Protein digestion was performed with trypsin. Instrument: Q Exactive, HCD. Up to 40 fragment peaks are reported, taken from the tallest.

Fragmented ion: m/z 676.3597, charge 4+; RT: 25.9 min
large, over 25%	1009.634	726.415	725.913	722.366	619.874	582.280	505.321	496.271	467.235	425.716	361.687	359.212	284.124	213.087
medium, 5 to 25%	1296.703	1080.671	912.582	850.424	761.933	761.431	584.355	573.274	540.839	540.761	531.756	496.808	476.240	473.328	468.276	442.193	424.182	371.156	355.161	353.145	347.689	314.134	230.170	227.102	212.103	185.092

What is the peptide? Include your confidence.
* (+229.16)-EHPEQTETAPDASAPPSVRPK(+229.16) (prob. 99%)

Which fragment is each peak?
185.092	int PS
213.087	int PD
227.102	int PE
230.170	whole tag
284.124	int APD
355.161	int PEQ
359.212	b(1)
361.687	b(4)²⁺
371.156	int PDAS
425.716	b(5)²⁺
442.193	int PDASA
467.235	b(6)-H2O²⁺
468.276	a(2)
473.328	y(2)
476.240	b(6)²⁺
496.271	b(2)
496.808	y(7)-NH3²⁺
505.321	y(7)²⁺
531.756	b(7)-H2O²⁺
540.761	b(7)²⁺
540.839	y(8)²⁺
582.280	b(8)-H2O²⁺
584.355	y(9)²⁺
619.874	y(10)²⁺
722.366	b(4)
725.913	y(12)²⁺
726.415	y(12)²⁺ iso1
761.431	y(13)²⁺
761.933	y(13)²⁺ iso1
850.424	b(5)
912.582	y(6)
1009.634	y(7)
1080.671	y(8)

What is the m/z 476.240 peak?
Peak m/z 476.240 -> b(6)²⁺: the first 6 residues (EHPEQT), charge 2+.

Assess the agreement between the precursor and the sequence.
theoretical_mz=676.3592; error=+0.7 ppm.

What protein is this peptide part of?
(E3-independent) E2 ubiquitin-conjugating enzyme (Ube2o, A0A8I6A0W6), residues 1214 to 1234.

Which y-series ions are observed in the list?
y2, y6, y7, y8, y9, y10, y12 and y13.